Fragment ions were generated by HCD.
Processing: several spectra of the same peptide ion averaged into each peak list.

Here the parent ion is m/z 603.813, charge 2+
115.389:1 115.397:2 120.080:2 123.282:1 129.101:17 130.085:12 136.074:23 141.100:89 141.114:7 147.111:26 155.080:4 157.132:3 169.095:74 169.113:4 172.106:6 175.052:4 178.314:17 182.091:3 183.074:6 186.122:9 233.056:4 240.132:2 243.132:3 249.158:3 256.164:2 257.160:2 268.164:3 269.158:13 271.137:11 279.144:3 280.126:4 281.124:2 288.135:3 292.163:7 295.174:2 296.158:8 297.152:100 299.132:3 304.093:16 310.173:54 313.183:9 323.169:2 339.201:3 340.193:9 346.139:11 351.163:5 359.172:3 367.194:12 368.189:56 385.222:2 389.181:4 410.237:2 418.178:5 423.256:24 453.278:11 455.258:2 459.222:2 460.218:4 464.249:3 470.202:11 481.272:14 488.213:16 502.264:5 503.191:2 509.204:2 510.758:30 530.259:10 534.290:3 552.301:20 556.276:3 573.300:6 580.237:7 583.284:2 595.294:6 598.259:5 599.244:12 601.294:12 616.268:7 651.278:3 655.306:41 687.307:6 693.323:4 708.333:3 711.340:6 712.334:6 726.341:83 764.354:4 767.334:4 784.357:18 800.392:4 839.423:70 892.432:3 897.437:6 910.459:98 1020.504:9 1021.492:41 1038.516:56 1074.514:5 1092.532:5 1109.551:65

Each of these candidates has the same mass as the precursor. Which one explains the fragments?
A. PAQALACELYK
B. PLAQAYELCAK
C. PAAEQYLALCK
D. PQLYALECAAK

A
The matched b and y ions number 15 for A, 5 for B, 5 for C and 5 for D.

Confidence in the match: very high
Peak assignments: 147.111 y1, 310.173 y2, 423.256 y3, 726.341 y6, 839.423 y7, 910.459 y8, 1038.516 y9, 1109.551 y10, 169.095 b2, 297.152 b3, 368.189 b4, 481.272 b5, 552.301 b6, 784.357 b8, 897.437 b9, 129.101 y1-H2O, 130.085 y1-NH3, 292.163 y2-H2O, 534.290 y4-H2O, 708.333 y6-H2O, 1020.504 y9-H2O, 1021.492 y9-NH3, 510.758 y9-H2O^2+, 1092.532 y10-NH3, 279.144 b3-H2O, 280.126 b3-NH3, 351.163 b4-NH3, 464.249 b5-NH3, 767.334 b8-NH3, 141.100 a2, 269.158 a3, 340.193 a4, 453.278 a5, 595.294 prec-NH3^2+, 175.052 AC internal, 233.056 CE internal, 243.132 EL internal, 256.164 ALA internal, 271.137 AQA internal, 288.135 LAC internal, 304.093 ACE internal, 313.183 QAL internal, 346.139 CEL internal, 359.172 ALAC internal, 509.204 CELY internal, 136.074 imm. Y